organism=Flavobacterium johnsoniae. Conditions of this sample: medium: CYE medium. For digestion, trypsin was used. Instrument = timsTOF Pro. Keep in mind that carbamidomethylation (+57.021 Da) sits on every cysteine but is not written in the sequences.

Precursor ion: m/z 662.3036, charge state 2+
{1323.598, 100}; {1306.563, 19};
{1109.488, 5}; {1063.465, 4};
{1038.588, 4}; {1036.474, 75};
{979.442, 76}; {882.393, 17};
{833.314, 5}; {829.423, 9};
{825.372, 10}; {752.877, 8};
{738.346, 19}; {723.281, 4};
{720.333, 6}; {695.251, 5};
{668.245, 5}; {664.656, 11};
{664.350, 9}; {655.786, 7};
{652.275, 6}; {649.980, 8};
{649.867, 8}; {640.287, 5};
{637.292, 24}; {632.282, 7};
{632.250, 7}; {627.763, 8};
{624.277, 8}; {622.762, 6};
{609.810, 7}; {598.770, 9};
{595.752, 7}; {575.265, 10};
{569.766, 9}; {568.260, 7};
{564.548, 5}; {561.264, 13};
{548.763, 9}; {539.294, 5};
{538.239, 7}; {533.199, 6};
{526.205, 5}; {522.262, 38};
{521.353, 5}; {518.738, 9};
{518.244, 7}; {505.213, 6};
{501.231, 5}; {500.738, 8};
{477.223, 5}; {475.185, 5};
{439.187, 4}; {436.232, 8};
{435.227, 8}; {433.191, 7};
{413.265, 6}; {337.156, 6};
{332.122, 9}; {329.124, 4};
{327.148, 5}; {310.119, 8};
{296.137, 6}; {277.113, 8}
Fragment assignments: 435.227 y3, 522.262 y4, 637.292 y5, 738.346 y6, 825.372 y7, 882.393 y8, 979.442 y9, 1036.474 y10, 518.738 y10^2+, 720.333 y6-H2O, 433.191 y8-NH3^2+, 327.148 b3-H2O, 568.260 b6-H2O, 1323.598 precursor
Possible identities:
#1 WTGPGSTN(deam)SYPR | 0.99
PTMs: deamidation on N8
Elemental formula: C58H82N16O20
Monoisotopic mass: 1322.5891 Da
Precursor error: +2.7 ppm
Bonds covered: 8 of 11
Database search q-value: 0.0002
Residues the ladder does not order: W1-T2, Y10-R12